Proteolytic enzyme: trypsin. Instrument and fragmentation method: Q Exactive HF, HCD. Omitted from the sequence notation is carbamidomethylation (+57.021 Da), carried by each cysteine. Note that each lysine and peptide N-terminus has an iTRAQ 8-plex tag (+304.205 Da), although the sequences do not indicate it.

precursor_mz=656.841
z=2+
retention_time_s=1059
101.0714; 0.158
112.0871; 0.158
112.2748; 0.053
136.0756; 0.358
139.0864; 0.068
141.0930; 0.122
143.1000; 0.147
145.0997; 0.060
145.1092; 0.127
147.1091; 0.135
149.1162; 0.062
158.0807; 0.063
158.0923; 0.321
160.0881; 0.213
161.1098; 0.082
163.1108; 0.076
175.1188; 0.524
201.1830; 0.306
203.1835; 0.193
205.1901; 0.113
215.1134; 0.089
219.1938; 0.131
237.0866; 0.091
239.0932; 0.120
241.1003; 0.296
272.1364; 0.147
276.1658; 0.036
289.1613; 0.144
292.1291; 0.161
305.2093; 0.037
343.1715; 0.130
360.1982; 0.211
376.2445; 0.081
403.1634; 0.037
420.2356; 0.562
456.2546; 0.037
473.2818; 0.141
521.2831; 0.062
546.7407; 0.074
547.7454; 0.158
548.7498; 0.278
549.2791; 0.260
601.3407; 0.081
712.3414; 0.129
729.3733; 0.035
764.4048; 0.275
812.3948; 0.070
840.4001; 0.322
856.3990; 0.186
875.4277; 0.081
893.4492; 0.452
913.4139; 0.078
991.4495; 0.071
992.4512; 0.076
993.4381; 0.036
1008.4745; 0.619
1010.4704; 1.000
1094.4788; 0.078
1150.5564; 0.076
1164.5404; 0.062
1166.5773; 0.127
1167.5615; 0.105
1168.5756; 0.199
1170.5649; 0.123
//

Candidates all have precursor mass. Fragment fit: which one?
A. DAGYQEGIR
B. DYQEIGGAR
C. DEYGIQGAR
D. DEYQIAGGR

Option D: DEYQIAGGR.

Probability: 0.99
Fragment matches: 101.0714 (immonium Q), 112.0871 (immonium R-NH3), 136.0756 (immonium Y), 158.0923 (y1-NH3+), 175.1188 (y1+), 215.1134 (y2-NH3+), 272.1364 (y3-NH3+), 289.1613 (y3+), 305.2093 (intact tag), 343.1715 (y4-NH3+), 360.1982 (y4+), 420.2356 (b1+), 456.2546 (y5-NH3+), 473.2818 (y5+), 521.2831 (a2+), 549.2791 (b2+), 601.3407 (y6+), 712.3414 (b3+), 764.4048 (y7+), 840.4001 (b4+), 875.4277 (y8-H2O+), 893.4492 (y8+)